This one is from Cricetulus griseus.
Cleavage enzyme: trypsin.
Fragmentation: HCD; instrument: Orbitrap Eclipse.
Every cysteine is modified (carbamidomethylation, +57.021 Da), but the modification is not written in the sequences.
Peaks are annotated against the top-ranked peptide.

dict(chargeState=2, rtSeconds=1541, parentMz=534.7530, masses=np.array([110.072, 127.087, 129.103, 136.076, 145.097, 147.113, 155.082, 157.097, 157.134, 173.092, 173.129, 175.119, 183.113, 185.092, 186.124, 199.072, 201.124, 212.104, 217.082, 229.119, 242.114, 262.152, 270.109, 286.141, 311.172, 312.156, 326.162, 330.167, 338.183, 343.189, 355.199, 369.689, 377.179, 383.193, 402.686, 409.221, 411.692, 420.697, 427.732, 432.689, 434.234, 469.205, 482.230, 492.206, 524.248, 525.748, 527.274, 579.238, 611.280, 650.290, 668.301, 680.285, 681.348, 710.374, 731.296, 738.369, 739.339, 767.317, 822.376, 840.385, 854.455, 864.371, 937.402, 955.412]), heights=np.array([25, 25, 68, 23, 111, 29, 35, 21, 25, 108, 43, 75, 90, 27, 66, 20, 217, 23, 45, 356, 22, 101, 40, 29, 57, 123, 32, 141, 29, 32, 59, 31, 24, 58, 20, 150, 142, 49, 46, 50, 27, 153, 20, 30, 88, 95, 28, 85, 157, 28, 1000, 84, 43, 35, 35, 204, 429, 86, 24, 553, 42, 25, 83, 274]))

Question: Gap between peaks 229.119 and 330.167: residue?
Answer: The spacing of 101.048 matches threonine (T), whose residue mass is 101.048.

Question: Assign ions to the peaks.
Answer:
175.119  y1 +R
338.183  y2 +Y
409.221  y3 +A
524.248  y4 +D
611.280  y5 +S
668.301  y6 +G
739.339  y7 +A
840.385  y8 +T
420.697  y8++
955.412  y9 +D
229.119  b2 +LD
330.167  b3 +T
650.290  y6-H2O
822.376  y8-H2O
411.692  y8-H2O++
937.402  y9-H2O
469.205  y9-H2O++
312.156  b3-H2O
383.193  b4-H2O
201.124  a2
525.748  parent-H2O++
145.097  int TA-CO
155.082  int TA-H2O
173.092  int TA
199.072  int DT-H2O
217.082  int DT
136.076  immonium Y

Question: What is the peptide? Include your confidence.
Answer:
1. LDTAGSDAYR (secure)
Likely interfering peptide: WRPSPGGPSTSDDSR, 3+, precursor 534.58. Ions: y2 262.152, b2 343.189, y3 377.179, y4 492.206, b4 527.274, y5 579.238, y6 680.285, b6 681.348, b7 738.369, y7 767.317, y8 864.371